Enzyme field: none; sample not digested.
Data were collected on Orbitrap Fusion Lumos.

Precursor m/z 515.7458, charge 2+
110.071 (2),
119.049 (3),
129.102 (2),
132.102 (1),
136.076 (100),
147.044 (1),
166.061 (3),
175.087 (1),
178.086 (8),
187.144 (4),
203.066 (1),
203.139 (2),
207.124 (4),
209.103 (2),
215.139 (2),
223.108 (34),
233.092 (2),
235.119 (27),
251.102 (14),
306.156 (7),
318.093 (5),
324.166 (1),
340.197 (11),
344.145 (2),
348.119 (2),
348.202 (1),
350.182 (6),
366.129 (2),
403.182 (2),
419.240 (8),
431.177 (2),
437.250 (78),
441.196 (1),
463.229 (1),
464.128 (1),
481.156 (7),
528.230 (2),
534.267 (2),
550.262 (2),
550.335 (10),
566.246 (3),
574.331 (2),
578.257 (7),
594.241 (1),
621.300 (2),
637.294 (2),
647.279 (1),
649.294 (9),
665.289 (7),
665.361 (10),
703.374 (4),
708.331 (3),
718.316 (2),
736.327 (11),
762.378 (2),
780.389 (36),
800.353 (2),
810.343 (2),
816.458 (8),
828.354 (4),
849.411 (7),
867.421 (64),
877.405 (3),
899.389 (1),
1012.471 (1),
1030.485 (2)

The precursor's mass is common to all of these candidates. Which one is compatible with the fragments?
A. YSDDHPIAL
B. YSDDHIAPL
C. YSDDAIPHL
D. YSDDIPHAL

D, namely YSDDIPHAL.

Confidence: almost certain
Peak annotations:
ion	m/z
imm Y	136.076
y4	437.250
y8	867.421
y7	780.389
a2	223.108
int. PH	235.119
b2	251.102
y3	340.197
y5	550.335
y6	665.361
y4-H2O	419.240
int. PHA	306.156
b4	481.156
y8-H2O	849.411
int. SDD	318.093
int. PH-CO	207.124
b7	828.354
a5	566.246
b3-H2O	348.119
y7-H2O	762.378
imm H	110.071
b3	366.129
int. SDDI	431.177
int. DDI	344.145
b2-H2O	233.092
a7	800.353
y2	203.139
prec	1030.485
int. HA	209.103
b7-H2O	810.343
int. DIPH	463.229
b8-H2O^2	441.196
int. SD	203.066
b8	899.389
b5	594.241
int. IPH	348.202
y1	132.102